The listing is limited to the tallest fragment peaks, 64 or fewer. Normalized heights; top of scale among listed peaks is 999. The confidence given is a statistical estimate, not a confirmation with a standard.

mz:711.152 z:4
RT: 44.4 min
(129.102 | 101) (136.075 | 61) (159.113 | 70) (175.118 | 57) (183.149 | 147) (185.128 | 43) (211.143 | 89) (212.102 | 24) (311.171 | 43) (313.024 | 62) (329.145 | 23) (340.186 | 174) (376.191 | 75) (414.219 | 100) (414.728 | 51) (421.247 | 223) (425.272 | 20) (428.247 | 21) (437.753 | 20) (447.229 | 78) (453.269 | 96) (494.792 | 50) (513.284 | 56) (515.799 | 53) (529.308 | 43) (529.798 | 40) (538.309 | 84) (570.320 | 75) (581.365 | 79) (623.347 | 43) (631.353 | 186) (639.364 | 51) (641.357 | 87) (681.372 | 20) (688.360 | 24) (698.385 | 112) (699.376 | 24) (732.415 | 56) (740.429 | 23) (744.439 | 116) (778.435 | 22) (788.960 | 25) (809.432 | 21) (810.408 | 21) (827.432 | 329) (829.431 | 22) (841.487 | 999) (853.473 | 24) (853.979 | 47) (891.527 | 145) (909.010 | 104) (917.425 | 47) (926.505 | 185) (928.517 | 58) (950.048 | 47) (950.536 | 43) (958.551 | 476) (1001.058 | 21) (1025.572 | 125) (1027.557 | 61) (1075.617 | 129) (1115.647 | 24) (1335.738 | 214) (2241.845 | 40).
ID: [+43.0058]-NRIAAQEVPIEIKPVNPSPLSQLQR selected as M+1
Chance of being right: 80%
Runners-up: [+43.0058]-N[+0.9840]RIAAQEVPIEIKPVNPSPLSQLQR (prob. 5%)
A deamidated peptide is hard to tell from a heavier isotope of the unmodified one.
Fragment ions, taking the likeliest candidate: 175.118 = y1+; 183.149 = int(PI-CO); 185.128 = int(IA); 211.143 = int(PI); 212.102 = int(NP); 311.171 = int(PVN); 329.145 = int(AQE); 340.186 = b6-H2O++; 421.247 = y7++; 453.269 = int(PIEI); 513.284 = y9++; 570.320 = y10++; 581.365 = int(PIEIK); 631.353 = y5+; 639.364 = y17+++; 732.415 = y13++; 744.439 = y6+; 788.960 = y14++; 841.487 = y7+; 853.473 = y15++; 853.979 = y15++ isotope; 928.517 = y8+; 950.048 = y17-NH3++; 958.551 = y17++; 1025.572 = y9+; 1335.738 = y12+

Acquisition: The sample was taken from Homo sapiens. Fragmentation = HCD.